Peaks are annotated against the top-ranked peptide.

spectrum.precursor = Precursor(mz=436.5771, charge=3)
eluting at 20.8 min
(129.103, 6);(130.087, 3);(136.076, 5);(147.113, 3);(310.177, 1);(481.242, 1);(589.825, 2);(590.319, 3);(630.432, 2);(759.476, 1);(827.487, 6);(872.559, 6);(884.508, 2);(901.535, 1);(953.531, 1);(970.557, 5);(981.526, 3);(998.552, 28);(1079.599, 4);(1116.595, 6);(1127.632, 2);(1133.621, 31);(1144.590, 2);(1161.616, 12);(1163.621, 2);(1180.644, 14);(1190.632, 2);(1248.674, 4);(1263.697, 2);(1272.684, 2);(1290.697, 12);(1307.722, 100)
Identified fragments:
* 147.113 = y1 +K
* 310.177 = y2 +Y
* 481.242 = y4 +GN
* 827.487 = b7
* 884.508 = b8 +G
* 998.552 = b9 +N
* 1161.616 = b10 +Y
* 129.103 = y1-H2O
* 130.087 = y1-NH3
* 981.526 = b9-NH3
* 1144.590 = b10-NH3
* 970.557 = a9
* 1133.621 = a10
* 1307.722 = precursor
* 136.076 = immonium Y
Interpretation: RIKRTGDGNYK
Match probability: 90%
Modifications: none; Calculated mass: 1306.7106 Da; Measured neutral mass: 1306.709 Da

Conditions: This sample is of Homo sapiens origin. Conditions of this sample: strain: ECN90 beta-cell line; material: pancreatic beta cells; treatment: interferon-alpha; fraction: odd HPLC fractions pool. The analysis was done without digesting the sample with a protease. Instrument: Q Exactive HF.